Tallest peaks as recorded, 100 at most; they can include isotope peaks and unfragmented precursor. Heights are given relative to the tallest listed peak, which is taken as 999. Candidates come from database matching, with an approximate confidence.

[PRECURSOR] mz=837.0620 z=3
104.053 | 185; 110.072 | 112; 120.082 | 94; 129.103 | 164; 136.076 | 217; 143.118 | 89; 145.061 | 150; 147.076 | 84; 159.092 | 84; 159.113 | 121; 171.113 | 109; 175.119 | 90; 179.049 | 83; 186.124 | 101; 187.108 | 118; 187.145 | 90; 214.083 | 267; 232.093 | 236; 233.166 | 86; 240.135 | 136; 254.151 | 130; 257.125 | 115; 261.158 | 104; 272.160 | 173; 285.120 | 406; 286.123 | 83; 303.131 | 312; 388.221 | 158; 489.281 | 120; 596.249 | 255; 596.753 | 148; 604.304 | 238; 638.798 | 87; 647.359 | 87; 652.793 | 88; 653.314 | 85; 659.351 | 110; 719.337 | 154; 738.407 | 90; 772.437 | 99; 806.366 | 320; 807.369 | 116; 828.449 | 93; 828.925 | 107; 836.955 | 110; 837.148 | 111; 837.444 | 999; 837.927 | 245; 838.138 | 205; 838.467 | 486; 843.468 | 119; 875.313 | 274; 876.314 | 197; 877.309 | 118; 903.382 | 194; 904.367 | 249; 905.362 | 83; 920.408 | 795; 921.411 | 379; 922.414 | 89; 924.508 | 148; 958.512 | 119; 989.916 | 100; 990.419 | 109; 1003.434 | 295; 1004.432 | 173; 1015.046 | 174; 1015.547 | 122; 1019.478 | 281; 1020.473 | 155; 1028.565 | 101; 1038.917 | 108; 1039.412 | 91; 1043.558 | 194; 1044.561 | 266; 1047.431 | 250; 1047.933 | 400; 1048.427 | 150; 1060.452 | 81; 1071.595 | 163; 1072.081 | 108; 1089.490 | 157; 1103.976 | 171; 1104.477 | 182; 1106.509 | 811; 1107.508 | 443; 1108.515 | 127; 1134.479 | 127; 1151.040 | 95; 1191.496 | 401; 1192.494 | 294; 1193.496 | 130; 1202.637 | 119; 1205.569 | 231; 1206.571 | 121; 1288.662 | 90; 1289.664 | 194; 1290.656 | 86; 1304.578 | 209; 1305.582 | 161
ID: YMNGHSDVVMGLVSVNSDDLNSR (prob. 0.90)
Modified residues: none; Molecular formula: C103H165N31O38S2; Calculated monoisotopic mass: 2508.1373 Da; Precursor mass error: +10.7 ppm; Cleavages seen: 13 of 22; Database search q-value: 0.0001; Stretches of unproven order: Y1-V8, L20-S22
Fragment ions: 104.053 M immonium, 110.072 H immonium, 136.076 Y immonium, 175.119 y1, 489.281 y4, 596.249 b11^2, 596.753 b11^2 isotope, 604.304 y5, 652.793 b12^2, 719.337 y6, 806.366 y7, 807.369 y7 isotope, 903.382 y8-NH3, 904.367 b8, 920.408 y8, 921.411 y8 isotope, 922.414 y8 2nd isotope, 1003.434 b9, 1004.432 b9 isotope, 1019.478 y9, 1020.473 y9 isotope, 1089.490 y10-NH3, 1106.509 y10, 1107.508 y10 isotope, 1108.515 y10 2nd isotope, 1134.479 b10, 1191.496 b11, 1192.494 b11 isotope, 1193.496 b11 2nd isotope, 1205.569 y11, 1206.571 y11 isotope, 1304.578 b12, 1305.582 b12 isotope

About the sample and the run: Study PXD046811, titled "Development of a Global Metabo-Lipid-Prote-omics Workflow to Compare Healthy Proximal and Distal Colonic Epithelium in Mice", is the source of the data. The specimen is from Mus musculus. Sample conditions: genotype: wild type; health: healthy. The enzyme used for digestion was trypsin. The instrument in this experiment was Q Exactive HF-X; ions were fragmented by HCD.